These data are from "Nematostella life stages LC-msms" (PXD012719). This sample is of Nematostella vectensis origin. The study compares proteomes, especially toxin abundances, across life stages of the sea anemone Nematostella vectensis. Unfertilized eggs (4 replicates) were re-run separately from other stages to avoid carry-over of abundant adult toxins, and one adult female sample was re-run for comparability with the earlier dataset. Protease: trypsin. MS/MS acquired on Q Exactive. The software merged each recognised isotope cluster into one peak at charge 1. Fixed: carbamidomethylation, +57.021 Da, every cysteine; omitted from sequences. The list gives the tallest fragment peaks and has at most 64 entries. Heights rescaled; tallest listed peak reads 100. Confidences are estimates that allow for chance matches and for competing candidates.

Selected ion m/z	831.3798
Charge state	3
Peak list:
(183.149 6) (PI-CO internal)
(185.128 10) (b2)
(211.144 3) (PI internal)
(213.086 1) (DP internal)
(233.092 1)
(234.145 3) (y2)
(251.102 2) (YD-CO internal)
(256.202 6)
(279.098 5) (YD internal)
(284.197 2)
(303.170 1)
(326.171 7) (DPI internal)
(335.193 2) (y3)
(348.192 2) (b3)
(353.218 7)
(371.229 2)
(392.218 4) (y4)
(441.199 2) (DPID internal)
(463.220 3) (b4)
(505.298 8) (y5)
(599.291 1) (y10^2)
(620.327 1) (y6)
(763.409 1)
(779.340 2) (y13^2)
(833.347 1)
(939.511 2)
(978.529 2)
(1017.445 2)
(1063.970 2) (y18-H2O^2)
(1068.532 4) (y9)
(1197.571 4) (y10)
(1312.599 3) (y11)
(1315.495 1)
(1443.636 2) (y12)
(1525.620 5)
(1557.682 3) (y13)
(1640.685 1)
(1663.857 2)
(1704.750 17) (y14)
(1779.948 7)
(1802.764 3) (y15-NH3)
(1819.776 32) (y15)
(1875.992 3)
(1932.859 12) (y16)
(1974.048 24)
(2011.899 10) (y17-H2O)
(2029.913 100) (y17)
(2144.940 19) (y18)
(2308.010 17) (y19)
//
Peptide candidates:
#1 ALYDPIDFNMDEYREDIGTSK | 99%
Mods: none | Elemental formula: C109H162N26O39S | Intensity explained: 80% | Backbone bonds with an ion: 16 of 20 | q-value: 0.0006 | Protein match: Peptidase M20 dimerisation domain-containing protein (NEMVEDRAFT_v1g183701, A7RZC0) | Taxon: Nematostella vectensis